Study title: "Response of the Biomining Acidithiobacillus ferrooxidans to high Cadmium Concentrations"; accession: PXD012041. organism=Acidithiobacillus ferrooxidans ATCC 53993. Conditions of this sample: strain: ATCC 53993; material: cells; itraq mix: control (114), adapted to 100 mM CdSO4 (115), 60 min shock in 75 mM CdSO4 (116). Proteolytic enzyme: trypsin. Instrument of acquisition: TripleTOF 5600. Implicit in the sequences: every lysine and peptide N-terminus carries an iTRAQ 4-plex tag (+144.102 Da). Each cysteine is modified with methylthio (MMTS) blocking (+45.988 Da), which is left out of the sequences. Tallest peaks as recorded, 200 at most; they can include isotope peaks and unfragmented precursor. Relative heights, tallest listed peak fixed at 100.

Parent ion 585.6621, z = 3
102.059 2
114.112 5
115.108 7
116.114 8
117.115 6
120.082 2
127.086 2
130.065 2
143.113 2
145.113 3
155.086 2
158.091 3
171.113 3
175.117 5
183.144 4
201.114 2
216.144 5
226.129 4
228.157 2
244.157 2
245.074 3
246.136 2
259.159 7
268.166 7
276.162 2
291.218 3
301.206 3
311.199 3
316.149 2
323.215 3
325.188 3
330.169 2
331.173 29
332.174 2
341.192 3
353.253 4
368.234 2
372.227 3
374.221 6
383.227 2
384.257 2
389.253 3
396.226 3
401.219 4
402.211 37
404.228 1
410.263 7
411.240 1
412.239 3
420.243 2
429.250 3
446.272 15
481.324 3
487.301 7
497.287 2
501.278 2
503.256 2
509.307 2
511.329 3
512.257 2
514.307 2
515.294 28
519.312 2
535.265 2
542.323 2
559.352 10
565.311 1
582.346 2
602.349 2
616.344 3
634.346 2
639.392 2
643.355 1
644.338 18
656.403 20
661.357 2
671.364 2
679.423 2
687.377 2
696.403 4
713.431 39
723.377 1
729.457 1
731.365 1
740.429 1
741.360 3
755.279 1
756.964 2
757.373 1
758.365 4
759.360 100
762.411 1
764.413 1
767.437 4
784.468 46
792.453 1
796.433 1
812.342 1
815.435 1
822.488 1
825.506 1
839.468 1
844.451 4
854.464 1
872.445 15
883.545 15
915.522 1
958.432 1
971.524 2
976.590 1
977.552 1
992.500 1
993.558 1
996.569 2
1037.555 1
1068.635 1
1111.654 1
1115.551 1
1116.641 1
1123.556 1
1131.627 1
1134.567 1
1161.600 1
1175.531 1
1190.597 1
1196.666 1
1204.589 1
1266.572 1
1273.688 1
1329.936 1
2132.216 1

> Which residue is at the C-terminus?
Arginine, written R.

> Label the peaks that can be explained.
y1 +R (175.117); y2 +T (276.162); y3 +L (389.253); y4 +G (446.272); y5 +L (559.352); y6 +P (656.403); y7 +G (713.431); y8 +A (784.468); y9 +V (883.545); y11 +DI (1111.654); b1 +A (216.144); b2 +D (331.173); b3 +A (402.211); b4 +L (515.294); b5 +E (644.338); b6 +D (759.360); b7 +I (872.445); b8 +V (971.524); y1-NH3 (158.091); y3-NH3 (372.227); y4-NH3 (429.250); y5-NH3 (542.323); y6-NH3 (639.392); y7-NH3 (696.403); y8-NH3 (767.437); b4-H2O (497.287); b6-H2O (741.360); a3 (374.221); a4 (487.301); a5 (616.344); a6 (731.365); a7 (844.451); VA internal (171.113); GPL internal (268.166); VAGP internal (325.188); tag reporter (114.112); tag reporter (115.108); tag reporter (116.114); tag reporter (117.115); b2 iso1 (332.174)

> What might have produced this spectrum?
ADALEDIVAGPLGLTR, 99%